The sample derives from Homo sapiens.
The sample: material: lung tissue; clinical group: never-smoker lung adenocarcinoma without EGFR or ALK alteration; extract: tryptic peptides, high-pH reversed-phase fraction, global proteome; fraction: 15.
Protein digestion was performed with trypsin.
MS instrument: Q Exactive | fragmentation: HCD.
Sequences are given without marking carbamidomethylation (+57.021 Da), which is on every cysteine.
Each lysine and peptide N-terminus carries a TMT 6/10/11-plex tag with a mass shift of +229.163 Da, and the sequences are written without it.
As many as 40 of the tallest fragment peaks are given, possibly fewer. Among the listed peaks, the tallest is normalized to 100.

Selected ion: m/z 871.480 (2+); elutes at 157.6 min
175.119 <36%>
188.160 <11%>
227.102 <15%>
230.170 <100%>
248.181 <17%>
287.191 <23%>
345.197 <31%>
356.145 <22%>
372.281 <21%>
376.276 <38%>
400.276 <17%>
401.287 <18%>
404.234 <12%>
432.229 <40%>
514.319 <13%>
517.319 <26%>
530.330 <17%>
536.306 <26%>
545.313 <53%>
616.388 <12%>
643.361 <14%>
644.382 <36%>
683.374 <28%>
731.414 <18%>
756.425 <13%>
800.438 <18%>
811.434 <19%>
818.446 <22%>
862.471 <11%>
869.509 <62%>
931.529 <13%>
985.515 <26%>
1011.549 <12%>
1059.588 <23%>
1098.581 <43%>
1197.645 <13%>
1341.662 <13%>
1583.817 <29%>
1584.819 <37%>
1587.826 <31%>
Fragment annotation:
m/z 230.170: tag ion
m/z 545.313: b3
m/z 1098.581: y7
m/z 432.229: b2
m/z 376.276: y1
m/z 644.382: b4
m/z 345.197: b1
m/z 683.374: y3
m/z 517.319: a3
m/z 536.306: y2
m/z 1059.588: b8
m/z 818.446: b6
m/z 811.434: y4
m/z 731.414: b5
m/z 800.438: b6-H2O
m/z 1197.645: y8
m/z 931.529: b7
m/z 1011.549: y6
m/z 404.234: a2
m/z 616.388: a4
m/z 862.471: precursor-H2O++
Suggested sequence: DSLVSSLQFCK
Assignment confidence: 99%
Modified residues: only the fixed ones
Backbone bonds with an ion: 10 of 10
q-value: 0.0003
Species: Homo sapiens
Neutral mass: 1740.945 Da
Probable second peptide in the scan: GINEGGDLPEELLR [z=2] - y1 175.119, b2 400.276, y3 401.287, b3 514.319, y4 530.330, b4 643.361, y6 756.425, y7 869.509, b8 985.515, y12 1341.662